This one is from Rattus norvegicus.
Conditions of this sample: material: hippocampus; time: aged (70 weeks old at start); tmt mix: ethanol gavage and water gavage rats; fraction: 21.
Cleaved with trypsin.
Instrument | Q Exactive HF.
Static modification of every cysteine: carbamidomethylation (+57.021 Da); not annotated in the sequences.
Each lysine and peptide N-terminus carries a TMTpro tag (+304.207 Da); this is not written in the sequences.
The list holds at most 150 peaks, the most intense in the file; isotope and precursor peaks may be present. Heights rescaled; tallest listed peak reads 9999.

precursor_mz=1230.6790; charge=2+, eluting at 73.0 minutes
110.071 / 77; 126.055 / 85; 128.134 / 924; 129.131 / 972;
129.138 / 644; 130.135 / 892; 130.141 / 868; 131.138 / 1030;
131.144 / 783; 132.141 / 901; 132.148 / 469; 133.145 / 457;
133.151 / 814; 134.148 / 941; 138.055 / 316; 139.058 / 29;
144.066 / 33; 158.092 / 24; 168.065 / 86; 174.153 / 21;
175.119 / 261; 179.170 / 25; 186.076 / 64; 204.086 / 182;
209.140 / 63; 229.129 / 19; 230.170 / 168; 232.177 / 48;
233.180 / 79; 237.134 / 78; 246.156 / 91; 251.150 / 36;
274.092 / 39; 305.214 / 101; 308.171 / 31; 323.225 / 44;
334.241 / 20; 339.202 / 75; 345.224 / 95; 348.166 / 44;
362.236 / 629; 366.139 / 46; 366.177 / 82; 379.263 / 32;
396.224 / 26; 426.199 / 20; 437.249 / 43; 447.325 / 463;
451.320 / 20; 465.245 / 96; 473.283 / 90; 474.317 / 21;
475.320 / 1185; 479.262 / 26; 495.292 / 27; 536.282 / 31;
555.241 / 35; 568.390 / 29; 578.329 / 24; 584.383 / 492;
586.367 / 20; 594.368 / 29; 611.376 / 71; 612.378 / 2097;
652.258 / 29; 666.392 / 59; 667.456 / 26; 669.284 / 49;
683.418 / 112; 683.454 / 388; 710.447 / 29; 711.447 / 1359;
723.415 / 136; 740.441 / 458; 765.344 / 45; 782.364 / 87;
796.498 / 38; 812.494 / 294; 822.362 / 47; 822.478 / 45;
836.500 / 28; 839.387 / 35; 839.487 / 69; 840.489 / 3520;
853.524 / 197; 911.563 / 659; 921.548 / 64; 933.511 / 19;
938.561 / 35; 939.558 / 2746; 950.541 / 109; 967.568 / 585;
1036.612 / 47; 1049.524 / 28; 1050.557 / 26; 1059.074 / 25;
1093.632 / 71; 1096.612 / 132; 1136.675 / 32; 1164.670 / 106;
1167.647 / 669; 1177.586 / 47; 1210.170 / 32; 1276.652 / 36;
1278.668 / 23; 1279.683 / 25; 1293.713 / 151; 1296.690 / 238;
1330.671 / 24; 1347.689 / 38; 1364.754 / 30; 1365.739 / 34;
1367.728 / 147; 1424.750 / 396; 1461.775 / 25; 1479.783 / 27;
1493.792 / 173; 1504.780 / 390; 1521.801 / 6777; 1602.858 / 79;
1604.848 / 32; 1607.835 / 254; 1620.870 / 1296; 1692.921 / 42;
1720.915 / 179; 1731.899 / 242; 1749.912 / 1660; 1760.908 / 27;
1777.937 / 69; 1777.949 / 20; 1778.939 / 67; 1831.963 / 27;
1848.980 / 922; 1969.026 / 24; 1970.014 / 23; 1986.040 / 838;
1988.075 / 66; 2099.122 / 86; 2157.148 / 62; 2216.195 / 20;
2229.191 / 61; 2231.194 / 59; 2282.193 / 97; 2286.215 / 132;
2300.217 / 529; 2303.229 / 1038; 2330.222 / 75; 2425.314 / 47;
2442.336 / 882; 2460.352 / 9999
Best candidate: GIHVEVPGAEAENLGPLQVAR (prob. 99%)
Monoisotopic mass: 2459.3457 Da; Explained intensity: 90%; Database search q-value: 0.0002; Species: Rattus norvegicus; Residues the ladder does not order: none
Identified fragments: y1 (175.119) | y2 (246.156) | y3 (345.224) | y4 (473.283) | y5 (586.367) | y6 (683.418) | y7 (740.441) | y8 (853.524) | y9 (967.568) | y10 (1096.612) | y11 (1167.647) | y12 (1296.690) | y13 (1367.728) | y14 (1424.750) | y15 (1521.801) | y16 (1620.870) | y17 (1749.912) | y18 (1848.980) | y19 (1986.040) | y20 (2099.122) | b1 (362.236) | b2 (475.320) | b3 (612.378) | b4 (711.447) | b5 (840.489) | b6 (939.558) | b7 (1036.612) | b8 (1093.632) | b9 (1164.670) | b10 (1293.713) | b11 (1364.754) | b12 (1493.792) | b13 (1607.835) | b14 (1720.915) | b15 (1777.937) | b17 (1988.075) | y1-NH3 (158.092) | y2-NH3 (229.129) | y6-NH3 (666.392) | y7-NH3 (723.415) | y8-NH3 (836.500) | y9-NH3 (950.541) | y12-H2O (1278.668) | y15-NH3 (1504.780) | y16-H2O (1602.858) | y17-H2O (1731.899) | y18-NH3 (1831.963) | y19-NH3 (1969.026) | b3-H2O (594.368) | b5-H2O (822.478) | b6-H2O (921.548) | b15-NH3 (1760.908) | a1 (334.241) | a2 (447.325) | a3 (584.383) | a4 (683.454) | a5 (812.494) | a6 (911.563) | a9 (1136.675) | a14 (1692.921) | prec (2460.352) | int(HV-CO) (209.140) | int(HV) (237.134) | int(IH) (251.150) | int(PLQ) (339.202) | int(HVE-H2O) (348.166) | int(HVE) (366.177) | int(GPLQ) (396.224) | int(PGAEA) (426.199) | int(HVEV) (465.245) | int(IHVE) (479.262) | int(PGAEAE) (555.241) | Imm-H (110.071) | whole tag (305.214) | reporter ion (128.134) | reporter ion (129.131) | reporter ion (129.138) | reporter ion (130.135) | reporter ion (130.141) | reporter ion (131.138) | reporter ion (131.144) | reporter ion (132.141) | reporter ion (132.148) | reporter ion (133.145) | reporter ion (133.151) | reporter ion (134.148) | b15 isotope (1778.939) | y19-NH3 isotope (1970.014)